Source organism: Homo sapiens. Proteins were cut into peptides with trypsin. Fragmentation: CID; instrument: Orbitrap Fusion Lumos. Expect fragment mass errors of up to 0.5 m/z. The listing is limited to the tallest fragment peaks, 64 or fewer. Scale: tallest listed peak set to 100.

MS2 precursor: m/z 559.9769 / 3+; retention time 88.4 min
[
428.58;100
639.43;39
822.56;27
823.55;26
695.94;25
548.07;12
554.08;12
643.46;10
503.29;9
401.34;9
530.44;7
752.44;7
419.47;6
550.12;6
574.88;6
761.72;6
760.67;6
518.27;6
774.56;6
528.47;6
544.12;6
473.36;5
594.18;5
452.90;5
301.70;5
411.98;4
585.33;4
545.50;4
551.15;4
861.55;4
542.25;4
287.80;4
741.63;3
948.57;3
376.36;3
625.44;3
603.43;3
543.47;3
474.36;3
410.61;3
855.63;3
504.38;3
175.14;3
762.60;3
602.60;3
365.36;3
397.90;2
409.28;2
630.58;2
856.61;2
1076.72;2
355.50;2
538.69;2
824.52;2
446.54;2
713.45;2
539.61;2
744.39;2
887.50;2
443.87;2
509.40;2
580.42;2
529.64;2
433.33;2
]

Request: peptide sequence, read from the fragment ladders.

Precursor at m/z 559.9769 and 3+, hence neutral mass 1676.909 Da.

The y ladder begins at 19.018 (water plus a proton) and is read from the C-terminus:
y1 175.14: +156.12 = R
y3 401.34: +226.20 = possibly E + P, or L/I + L/I (order not shown)
y4 530.44: +129.10 = E
y5 643.46: +113.02 = L/I
y6 774.56: +131.10 = M
y7 861.55: +86.99 = S
y8 948.57: +87.02 = S
y9 1076.72: +128.15 = Q
Last y ion to MH+: 601.20 = perhaps W + W, after taking off the terminal +229.16

Sequence with mass gaps: <601.20>QSSMLE<226.20>R. Any L could be I.

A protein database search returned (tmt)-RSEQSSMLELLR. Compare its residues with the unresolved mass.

601.20 Da is (tmt)-RSE, whose residues add up to 601.339.
226.20 Da is LL, whose residues add up to 226.168.
The peptide's calculated mass is 1676.908 Da.

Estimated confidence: 0.99
Fragment ions: {"y1": 175.14, "y3": 401.34, "y4": 530.44, "y5": 643.46, "y6": 774.56, "y7": 861.55, "y8": 948.57, "y9": 1076.72, "y10 2+": 603.43, "b2": 473.36, "b3 2+": 301.70, "b5 2+": 409.28, "b6 2+": 452.90, "b7 2+": 518.27, "b8 2+": 574.88, "b9 2+": 639.43, "b10 2+": 695.94, "b11 2+": 752.44, "y5-H2O": 625.44, "b3-NH3": 585.33, "prec-H2O 3+": 554.08}